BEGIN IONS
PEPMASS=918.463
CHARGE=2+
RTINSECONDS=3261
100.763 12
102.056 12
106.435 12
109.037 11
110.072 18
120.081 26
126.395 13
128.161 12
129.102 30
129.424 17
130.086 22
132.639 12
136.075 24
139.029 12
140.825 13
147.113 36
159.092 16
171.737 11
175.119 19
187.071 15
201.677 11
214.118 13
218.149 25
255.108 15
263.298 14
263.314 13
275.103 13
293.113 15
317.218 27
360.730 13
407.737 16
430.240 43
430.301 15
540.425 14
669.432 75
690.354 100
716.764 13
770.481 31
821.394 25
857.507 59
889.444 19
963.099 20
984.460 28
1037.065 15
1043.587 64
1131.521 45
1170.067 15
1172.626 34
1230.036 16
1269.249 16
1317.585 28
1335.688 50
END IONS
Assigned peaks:
* 147.11 = y1
* 218.15 = y2
* 317.22 = y3
* 430.30 = y4
* 669.43 = y7
* 770.48 = y8
* 857.51 = y9
* 1043.59 = y10
* 1172.63 = y11
* 1335.69 = y12
* 214.12 = b2
* 129.10 = y1-H2O
* 130.09 = y1-NH3
* 1317.59 = b12-H2O
* 275.10 = int(EY-H2O)
* 293.11 = int(EY)
* 102.06 = Imm-E
* 136.08 = Imm-Y
* 159.09 = Imm-W
Possible identities: {"VNGTEYEWSTPAALVAK": "99%"}
PTMs: none
Bond coverage: 11 of 16
From protein: Possible conserved membrane or secreted protein (Rv2969c, O33272)
Residues: 219-235
Measured neutral mass: 1834.911 Da

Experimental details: Species listed for the study: Homo sapiens and Mycobacterium tuberculosis H37Rv. Digestion protease: trypsin. Source instrument: Q Exactive HF-X.